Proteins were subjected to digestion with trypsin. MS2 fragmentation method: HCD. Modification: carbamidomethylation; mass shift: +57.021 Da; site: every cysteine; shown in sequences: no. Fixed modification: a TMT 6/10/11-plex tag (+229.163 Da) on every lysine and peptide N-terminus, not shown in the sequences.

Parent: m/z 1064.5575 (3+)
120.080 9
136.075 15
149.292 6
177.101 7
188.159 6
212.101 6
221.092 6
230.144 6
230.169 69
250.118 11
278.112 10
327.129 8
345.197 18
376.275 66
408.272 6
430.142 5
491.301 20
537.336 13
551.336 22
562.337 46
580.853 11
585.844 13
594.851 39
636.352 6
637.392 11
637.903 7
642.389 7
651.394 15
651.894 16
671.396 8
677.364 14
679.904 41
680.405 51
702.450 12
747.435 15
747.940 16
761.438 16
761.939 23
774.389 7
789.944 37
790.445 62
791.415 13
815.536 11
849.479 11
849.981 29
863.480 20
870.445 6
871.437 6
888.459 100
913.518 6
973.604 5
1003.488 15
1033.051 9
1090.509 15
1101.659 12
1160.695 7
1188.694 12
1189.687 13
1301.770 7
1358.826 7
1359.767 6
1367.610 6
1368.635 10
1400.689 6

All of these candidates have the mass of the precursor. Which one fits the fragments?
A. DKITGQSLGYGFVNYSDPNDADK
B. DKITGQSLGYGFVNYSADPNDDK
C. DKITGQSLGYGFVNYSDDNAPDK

A, i.e. DKITGQSLGYGFVNYSDPNDADK. Matching the b and y ions to the spectrum gives 24 for A, 21 for B and 22 for C.

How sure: almost certain, 99%
Ion assignments: 120.080: immonium F | 136.075: immonium Y | 212.101: internal PN | 221.092: internal GY | 230.169: intact tag | 250.118: internal NY-28 | 278.112: internal NY | 327.129: internal DPN | 345.197: b_1 | 376.275: y_1 | 408.272: b_3^2 | 491.301: y_2 | 551.336: b_6^2 | 562.337: y_3 | 585.844: b_7-18^2 | 594.851: b_7^2 | 642.389: b_8-18^2 | 651.394: b_8^2 | 651.894: b_8^2 isotope | 671.396: b_9-17^2 | 677.364: y_4 | 679.904: b_9^2 | 680.405: b_9^2 isotope | 702.450: b_2 | 761.438: b_10^2 | 761.939: b_10^2 isotope | 774.389: y_5-17 | 789.944: b_11^2 | 790.445: b_11^2 isotope | 791.415: y_5 | 815.536: b_3 | 863.480: b_12^2 | 870.445: y_6-18 | 871.437: y_6-17 | 888.459: y_6 | 973.604: b_5 | 1003.488: y_7 | 1090.509: y_8 | 1101.659: b_6 | 1160.695: a_7 | 1188.694: b_7 | 1189.687: b_7 isotope | 1301.770: b_8 | 1367.610: y_10